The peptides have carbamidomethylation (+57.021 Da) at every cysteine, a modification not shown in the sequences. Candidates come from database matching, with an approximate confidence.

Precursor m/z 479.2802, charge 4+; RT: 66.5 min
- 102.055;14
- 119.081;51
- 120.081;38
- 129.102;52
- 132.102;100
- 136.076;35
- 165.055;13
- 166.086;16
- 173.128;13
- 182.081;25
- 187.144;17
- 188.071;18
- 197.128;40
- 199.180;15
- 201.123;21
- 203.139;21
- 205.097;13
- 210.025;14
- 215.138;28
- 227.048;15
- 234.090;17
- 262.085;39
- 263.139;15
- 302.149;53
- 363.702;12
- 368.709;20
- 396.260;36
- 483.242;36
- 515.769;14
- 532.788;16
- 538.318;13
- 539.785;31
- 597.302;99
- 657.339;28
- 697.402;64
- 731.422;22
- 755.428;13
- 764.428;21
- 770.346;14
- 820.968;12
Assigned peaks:
* 132.102 = y1 +L
* 203.139 = y2 +A
* 215.138 = b2 +IT
* 764.428 = b15++
* 820.968 = b16++ +L
* 197.128 = b2-H2O
* 396.260 = b4-H2O
* 755.428 = b15-H2O++
* 187.144 = a2
* 102.055 = imm. E
Rank 1: ITKAVAASKERN[Deamidated]GLSLAAL, 0.75
Neutral mass: 1913.092 Da

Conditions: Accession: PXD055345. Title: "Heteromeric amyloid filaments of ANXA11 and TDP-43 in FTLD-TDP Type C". This one is from Homo sapiens. Conditions of this sample: material: prefrontal cortex, sarkosyl-insoluble filament extract; clinical group: FTLD-TDP type C; extract: sarkosyl-insoluble, chymotrypsin digest; fraction: 1. Enzymatic digestion was performed using chymotrypsin. Peptides were fragmented with HCD and the spectra were recorded on Q Exactive Plus.